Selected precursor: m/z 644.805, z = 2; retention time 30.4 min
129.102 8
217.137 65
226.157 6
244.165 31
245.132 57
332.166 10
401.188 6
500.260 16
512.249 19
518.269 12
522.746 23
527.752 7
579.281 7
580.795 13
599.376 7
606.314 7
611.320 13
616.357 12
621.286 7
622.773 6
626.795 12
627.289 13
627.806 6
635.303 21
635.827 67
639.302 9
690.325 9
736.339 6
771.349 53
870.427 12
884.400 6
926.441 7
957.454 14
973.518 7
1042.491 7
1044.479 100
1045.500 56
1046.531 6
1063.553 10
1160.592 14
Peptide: MISSVC[Carbamidomethyl]VSSYR
Confidence: very strong
Not ruled out: none in contention
Monoisotopic mass: 1287.5951 Da
Cleavages seen: 7 of 10
Order not shown by the fragments: S8-R11
Labelled peaks:
129.102 8 "unknown"
217.137 65 "a2"
226.157 6 "unknown"
244.165 31 "unknown"
245.132 57 "b2"
332.166 10 "b3"
401.188 6 "b4-H2O"
500.260 16 "b5-H2O"
512.249 19 "y4"
518.269 12 "b5"
522.746 23 "y9++"
527.752 7 "unknown"
579.281 7 "y10++"
580.795 13 "unknown"
599.376 7 "unknown"
606.314 7 "unknown"
611.320 13 "y5"
616.357 12 "unknown"
621.286 7 "unknown"
622.773 6 "unknown"
626.795 12 "unknown"
627.289 13 "unknown"
627.806 6 "unknown"
635.303 21 "unknown"
635.827 67 "unknown"
639.302 9 "unknown"
690.325 9 "unknown"
736.339 6 "unknown"
771.349 53 "y6"
870.427 12 "y7"
884.400 6 "unknown"
926.441 7 "unknown"
957.454 14 "y8"
973.518 7 "unknown"
1042.491 7 "unknown"
1044.479 100 "y9"
1045.500 56 "unknown"
1046.531 6 "unknown"
1063.553 10 "unknown"
1160.592 14 "unknown"

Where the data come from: Conditions of this sample: run type: standard. Peptide fragmentation: HCD. Origin: chemical peptide synthesis.